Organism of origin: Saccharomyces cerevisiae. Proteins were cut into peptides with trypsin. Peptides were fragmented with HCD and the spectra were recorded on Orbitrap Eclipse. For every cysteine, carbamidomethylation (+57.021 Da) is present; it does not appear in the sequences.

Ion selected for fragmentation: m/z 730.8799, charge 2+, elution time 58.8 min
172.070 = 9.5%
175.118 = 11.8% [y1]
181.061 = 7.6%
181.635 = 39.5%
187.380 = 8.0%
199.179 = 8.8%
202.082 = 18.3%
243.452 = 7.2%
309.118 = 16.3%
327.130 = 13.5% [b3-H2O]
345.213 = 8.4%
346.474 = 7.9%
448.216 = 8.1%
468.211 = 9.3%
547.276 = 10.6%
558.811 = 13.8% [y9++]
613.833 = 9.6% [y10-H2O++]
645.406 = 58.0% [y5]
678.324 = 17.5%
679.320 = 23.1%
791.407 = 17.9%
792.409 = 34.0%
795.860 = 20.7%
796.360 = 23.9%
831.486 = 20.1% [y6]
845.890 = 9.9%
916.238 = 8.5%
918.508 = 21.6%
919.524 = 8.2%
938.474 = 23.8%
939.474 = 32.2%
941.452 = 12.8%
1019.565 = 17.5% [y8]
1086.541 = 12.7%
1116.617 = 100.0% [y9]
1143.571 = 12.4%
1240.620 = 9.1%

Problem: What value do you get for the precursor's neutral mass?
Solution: 1459.745 Da, from (m/z − 1.00728) × 2.

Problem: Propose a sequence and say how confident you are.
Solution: ESQPTSWPFLLR 0.99

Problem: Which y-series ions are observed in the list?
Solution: y1, y5, y6, y8 and y9.

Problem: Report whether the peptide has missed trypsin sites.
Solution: Missed cleavages: none.

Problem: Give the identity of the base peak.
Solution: That's y9 at m/z 1116.617, in other words the last 9 residues (PTSWPFLLR), charge 1+.

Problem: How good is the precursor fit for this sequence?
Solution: Error in ppm: -0.5 (calculated m/z 730.8803).